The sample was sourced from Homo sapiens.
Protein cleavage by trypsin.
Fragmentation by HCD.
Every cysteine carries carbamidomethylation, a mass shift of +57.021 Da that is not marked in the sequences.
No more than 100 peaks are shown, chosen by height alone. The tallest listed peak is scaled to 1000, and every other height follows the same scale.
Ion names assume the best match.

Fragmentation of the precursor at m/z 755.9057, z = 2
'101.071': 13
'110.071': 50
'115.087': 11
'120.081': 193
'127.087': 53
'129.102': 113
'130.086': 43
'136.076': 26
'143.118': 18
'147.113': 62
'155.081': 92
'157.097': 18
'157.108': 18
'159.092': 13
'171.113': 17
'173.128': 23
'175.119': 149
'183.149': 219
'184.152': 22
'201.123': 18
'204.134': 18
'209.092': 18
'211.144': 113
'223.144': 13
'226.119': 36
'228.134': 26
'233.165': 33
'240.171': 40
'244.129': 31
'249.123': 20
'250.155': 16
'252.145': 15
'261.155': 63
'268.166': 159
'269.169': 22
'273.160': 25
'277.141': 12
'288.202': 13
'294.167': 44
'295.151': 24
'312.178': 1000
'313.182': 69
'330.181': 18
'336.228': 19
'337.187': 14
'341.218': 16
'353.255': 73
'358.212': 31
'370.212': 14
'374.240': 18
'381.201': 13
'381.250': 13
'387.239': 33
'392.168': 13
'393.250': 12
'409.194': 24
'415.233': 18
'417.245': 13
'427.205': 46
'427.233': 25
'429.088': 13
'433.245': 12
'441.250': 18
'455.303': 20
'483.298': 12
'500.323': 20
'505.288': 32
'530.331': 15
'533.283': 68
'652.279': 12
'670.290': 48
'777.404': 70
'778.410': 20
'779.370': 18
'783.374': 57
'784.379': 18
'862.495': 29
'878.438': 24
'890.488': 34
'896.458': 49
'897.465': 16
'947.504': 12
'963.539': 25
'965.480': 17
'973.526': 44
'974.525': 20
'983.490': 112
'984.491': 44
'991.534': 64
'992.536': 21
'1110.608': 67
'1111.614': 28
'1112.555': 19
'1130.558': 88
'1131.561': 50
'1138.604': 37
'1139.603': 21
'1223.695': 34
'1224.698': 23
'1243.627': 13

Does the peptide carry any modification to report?
Yes. The peptide carries the following: deamidation on N11.

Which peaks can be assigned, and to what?
- 110.071: imm. H
- 120.081: imm. F
- 127.087: int GP-CO
- 143.118: a_2
- 155.081: int GP
- 157.108: y_1-H2O
- 171.113: b_2
- 173.128: int SL-CO
- 175.119: y_1
- 183.149: int PL-CO
- 184.152: int PL-CO isotope
- 201.123: int SL
- 211.144: int PL
- 228.134: int LN
- 240.171: a_3
- 250.155: b_3-H2O
- 268.166: b_3
- 269.169: b_3 isotope
- 294.167: y_2-H2O
- 295.151: y_2-NH3
- 312.178: y_2
- 313.182: y_2 isotope
- 341.218: int LLN
- 353.255: a_4
- 358.212: int PLF
- 381.250: b_4
- 409.194: y_3-H2O
- 415.233: int GPLF
- 427.205: y_3
- 652.279: y_5-H2O
- 670.290: y_5
- 783.374: y_6
- 784.379: y_6 isotope
- 896.458: y_7
- 897.465: y_7 isotope
- 965.480: y_8-H2O
- 983.490: y_8
- 984.491: y_8 isotope
- 1112.555: y_9-H2O
- 1130.558: y_9
- 1131.561: y_9 isotope

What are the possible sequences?
LGPLFSLLNEN(deam)HR, probability 99%

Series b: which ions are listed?
b2, b3 and b4.

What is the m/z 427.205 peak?
m/z 427.205 is labelled y_3, which refers to the last 3 residues (NHR), charge 1+.